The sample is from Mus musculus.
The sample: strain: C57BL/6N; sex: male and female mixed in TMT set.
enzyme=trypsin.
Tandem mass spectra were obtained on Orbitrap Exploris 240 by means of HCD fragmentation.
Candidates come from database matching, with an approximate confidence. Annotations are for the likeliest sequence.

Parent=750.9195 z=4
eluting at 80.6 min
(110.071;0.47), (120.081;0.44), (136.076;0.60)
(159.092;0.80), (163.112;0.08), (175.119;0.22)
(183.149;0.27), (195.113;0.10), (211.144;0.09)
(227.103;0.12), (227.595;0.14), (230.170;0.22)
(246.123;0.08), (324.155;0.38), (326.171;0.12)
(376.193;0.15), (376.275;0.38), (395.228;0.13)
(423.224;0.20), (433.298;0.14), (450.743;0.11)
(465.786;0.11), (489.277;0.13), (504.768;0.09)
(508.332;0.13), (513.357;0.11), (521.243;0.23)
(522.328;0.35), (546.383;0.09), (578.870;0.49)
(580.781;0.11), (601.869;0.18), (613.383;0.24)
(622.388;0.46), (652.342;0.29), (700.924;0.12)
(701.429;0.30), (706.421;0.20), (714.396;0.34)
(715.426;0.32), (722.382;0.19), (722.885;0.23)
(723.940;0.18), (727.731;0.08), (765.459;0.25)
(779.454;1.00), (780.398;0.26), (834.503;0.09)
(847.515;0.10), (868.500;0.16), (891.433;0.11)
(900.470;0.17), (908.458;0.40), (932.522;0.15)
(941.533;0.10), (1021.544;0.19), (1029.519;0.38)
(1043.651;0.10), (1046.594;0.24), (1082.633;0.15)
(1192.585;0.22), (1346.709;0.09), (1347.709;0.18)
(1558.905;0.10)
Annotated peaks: [(136.076, "immonium Y"), (159.092, "immonium W"), (175.119, "y1"), (195.113, "int. PP"), (227.103, "int. PE"), (230.170, "intact tag"), (324.155, "int. PPE"), (326.171, "int. PEV"), (376.193, "y4"), (423.224, "int. PPEV"), (465.786, "b4++"), (489.277, "y5"), (522.328, "b5++"), (578.870, "b6++"), (613.383, "b7-H2O++"), (622.388, "b7++"), (652.342, "y6"), (706.421, "b8-H2O++"), (715.426, "b8++"), (722.382, "y13++"), (722.885, "y13++ M+1"), (779.454, "b9++"), (780.398, "y7"), (891.433, "y8-NH3"), (908.458, "y8"), (932.522, "b12-NH3++"), (1021.544, "y9"), (1043.651, "b5"), (1346.709, "y12")]
Proposed peptide: (tmt)-DIDK(tmt)IISWQPPEVIQQYLSGGR (confidence 99%)
Precursor mass error: +0.1 ppm; Bonds covered: 14 of 21; Precursor neutral mass: 2999.649 Da; Order not fixed by the main ion series: D1-K4, P11-V13, S19-G21